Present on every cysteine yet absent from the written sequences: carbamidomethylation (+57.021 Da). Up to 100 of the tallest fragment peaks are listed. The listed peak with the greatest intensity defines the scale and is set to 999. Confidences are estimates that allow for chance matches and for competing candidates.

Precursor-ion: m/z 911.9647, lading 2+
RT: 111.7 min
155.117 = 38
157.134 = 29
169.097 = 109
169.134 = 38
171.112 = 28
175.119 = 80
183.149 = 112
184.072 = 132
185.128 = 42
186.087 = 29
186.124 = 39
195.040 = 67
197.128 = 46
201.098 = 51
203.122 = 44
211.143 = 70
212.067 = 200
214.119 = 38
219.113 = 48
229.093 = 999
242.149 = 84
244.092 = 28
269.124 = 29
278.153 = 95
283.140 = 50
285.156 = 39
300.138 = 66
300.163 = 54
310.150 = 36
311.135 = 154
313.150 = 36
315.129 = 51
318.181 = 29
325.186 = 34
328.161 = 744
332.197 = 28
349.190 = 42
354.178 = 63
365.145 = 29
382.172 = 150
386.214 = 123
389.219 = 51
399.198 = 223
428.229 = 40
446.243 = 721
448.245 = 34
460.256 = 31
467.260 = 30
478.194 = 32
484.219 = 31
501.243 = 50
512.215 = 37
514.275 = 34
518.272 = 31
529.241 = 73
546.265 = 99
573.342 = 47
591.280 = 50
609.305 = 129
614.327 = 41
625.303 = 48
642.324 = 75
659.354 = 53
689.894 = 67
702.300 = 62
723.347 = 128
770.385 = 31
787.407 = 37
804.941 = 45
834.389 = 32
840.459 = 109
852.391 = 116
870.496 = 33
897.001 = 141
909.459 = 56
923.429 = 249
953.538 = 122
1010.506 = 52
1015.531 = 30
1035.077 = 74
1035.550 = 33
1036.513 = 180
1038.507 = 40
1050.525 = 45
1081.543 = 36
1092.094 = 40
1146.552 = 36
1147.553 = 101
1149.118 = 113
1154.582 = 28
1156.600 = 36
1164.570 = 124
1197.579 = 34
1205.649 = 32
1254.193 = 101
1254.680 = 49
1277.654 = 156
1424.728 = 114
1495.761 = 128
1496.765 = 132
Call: NNVAFLQIAENYPAMK (confidence 0.99)
Calculated monoisotopic mass: 1821.9084 Da
Error: +3.6 ppm
Backbone bonds with an ion: 13 of 15
Protein: Amidohydrolase domain protein (SPOA0316, Q5LKR5)
Residues: 200-215
Protein's organism: Ruegeria pomeroyi
Order not fixed by the main ion series: M15-K16
Fragment ions: 278.153: y2, 349.190: y3, 446.243: y4, 609.305: y5, 723.347: y6, 852.391: y7, 923.429: y8, 1036.513: y9, 1164.570: y10, 1277.654: y11, 1424.728: y12, 1495.761: y13, 229.093: b2, 328.161: b3, 399.198: b4, 546.265: b5, 659.354: b6, 787.407: b7, 428.229: y4-H2O, 1146.552: y10-H2O, 1147.553: y10-NH3, 212.067: b2-NH3, 310.150: b3-H2O, 311.135: b3-NH3, 382.172: b4-NH3, 529.241: b5-NH3, 642.324: b6-NH3, 770.385: b7-NH3, 1197.579: b11-NH3, 201.098: a2, 300.163: a3, 518.272: a5, 157.134: int IA-CO, 169.097: int PA, 171.112: int VA, 185.128: int IA, 186.124: int NV-CO, 214.119: int NV, 219.113: int AF, 242.149: int LQ, 244.092: int EN, 285.156: int NVA, 300.138: int PAM, 315.129: int AEN, 318.181: int VAF, 332.197: int AFL, 389.219: int FLQ, 460.256: int AFLQ, 478.194: int AENY, 1496.765: y13 13C

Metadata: The study's record names Alteromonas macleodii and Ruegeria pomeroyi DSS-3. Protease: trypsin. Mass spectrometer: Orbitrap Fusion.